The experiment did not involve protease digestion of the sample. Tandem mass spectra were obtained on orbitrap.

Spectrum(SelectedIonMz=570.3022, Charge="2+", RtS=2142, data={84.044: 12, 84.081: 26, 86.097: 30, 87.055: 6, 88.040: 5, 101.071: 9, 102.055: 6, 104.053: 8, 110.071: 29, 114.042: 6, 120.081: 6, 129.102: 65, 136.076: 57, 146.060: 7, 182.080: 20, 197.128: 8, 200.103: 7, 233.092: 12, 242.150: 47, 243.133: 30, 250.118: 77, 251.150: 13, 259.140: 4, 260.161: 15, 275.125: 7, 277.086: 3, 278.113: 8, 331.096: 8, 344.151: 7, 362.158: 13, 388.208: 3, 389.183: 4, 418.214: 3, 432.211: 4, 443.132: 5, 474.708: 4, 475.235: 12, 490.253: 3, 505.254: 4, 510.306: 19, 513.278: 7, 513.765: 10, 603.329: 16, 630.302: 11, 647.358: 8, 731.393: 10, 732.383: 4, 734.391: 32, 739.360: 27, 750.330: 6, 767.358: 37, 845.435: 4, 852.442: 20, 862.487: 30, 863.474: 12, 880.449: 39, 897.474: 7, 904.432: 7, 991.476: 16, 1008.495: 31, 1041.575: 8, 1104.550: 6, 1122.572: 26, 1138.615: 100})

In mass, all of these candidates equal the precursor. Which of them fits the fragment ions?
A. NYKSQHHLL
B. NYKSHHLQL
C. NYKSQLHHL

B, sequence NYKSHHLQL.

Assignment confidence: confident
Identified fragments: {"Q-NH3 immonium": 84.044, "K-NH3 immonium": 84.081, "L/I immonium": 86.097, "a1": 87.055, "Q immonium": 101.071, "H immonium": 110.071, "Y immonium": 136.076, "y2-H2O": 242.150, "y2-NH3": 243.133, "a2": 250.118, "internal HL": 251.150, "y2": 260.161, "internal HH": 275.125, "b2": 278.113, "internal SHH": 362.158, "internal HHL": 388.208, "b3-NH3": 389.183, "b7-NH3^2": 432.211, "b4-H2O": 475.235, "internal KSHH": 490.253, "y4": 510.306, "y8^2": 513.278, "b5": 630.302, "y5": 647.358, "y6": 734.391, "a6": 739.360, "b6-NH3": 750.330, "b6": 767.358, "a7": 852.442, "y7": 862.487, "b7": 880.449, "b8-NH3": 991.476, "b8": 1008.495}